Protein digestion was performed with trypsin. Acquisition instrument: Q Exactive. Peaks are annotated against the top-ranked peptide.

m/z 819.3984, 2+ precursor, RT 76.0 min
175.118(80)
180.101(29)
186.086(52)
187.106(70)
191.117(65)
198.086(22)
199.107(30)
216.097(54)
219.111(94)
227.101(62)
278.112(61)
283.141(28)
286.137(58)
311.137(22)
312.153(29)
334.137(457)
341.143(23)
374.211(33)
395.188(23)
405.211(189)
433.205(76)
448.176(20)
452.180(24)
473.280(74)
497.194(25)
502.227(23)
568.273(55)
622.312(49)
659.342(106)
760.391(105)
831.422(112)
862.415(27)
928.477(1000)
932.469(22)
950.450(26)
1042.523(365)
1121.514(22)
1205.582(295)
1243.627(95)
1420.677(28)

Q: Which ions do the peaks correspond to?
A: 928.477 is y9+, 334.137 is b3+, 1042.523 is y10+, 1205.582 is y11+, 405.211 is a4+, 831.422 is y8+, 659.342 is y6+, 760.391 is y7+, 219.111 is b2+, 175.118 is y1+, 433.205 is b4+, 473.280 is y4+, 191.117 is a2+, 278.112 is int YN, 286.137 is int ADV, 374.211 is y3+

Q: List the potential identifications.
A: FADVYNPATGEVQAR - high